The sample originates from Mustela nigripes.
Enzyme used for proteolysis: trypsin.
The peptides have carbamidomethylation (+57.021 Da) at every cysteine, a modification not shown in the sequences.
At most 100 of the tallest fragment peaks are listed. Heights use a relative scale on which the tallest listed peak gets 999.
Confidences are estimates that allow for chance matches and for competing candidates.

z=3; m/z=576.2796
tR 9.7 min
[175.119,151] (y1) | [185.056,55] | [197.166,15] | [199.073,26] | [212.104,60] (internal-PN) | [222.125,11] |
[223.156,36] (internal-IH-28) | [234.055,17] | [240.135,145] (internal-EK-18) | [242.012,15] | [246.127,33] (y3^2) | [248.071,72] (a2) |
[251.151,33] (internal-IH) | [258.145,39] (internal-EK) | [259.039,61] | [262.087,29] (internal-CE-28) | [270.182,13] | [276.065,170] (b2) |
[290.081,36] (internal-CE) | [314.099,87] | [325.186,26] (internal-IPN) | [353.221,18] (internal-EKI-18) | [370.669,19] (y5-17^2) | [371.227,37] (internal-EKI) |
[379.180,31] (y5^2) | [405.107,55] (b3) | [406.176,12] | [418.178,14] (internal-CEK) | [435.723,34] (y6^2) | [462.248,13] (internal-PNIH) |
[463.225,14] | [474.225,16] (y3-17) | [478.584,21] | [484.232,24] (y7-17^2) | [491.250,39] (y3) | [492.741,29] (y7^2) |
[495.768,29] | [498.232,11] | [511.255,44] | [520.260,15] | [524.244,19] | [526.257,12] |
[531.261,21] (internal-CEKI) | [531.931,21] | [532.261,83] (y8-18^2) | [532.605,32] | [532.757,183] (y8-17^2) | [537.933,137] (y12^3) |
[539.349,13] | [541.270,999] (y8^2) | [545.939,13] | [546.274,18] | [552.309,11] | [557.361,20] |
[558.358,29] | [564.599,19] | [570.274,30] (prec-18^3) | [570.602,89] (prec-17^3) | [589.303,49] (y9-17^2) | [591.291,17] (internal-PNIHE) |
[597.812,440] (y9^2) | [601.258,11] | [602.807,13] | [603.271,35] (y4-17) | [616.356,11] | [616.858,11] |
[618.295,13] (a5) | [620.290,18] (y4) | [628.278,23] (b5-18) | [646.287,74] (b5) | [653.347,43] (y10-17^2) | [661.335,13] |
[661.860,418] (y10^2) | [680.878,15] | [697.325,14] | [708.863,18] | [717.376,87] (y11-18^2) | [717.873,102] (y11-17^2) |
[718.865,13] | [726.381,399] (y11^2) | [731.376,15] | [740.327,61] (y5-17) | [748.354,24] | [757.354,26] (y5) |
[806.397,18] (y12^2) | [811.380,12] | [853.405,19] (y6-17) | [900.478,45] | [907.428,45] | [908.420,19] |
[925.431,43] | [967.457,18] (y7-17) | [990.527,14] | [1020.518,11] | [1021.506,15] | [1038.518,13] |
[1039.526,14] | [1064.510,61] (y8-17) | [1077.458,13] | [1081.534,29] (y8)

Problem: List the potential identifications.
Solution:
1) DCEKIPNIHECRR: 90%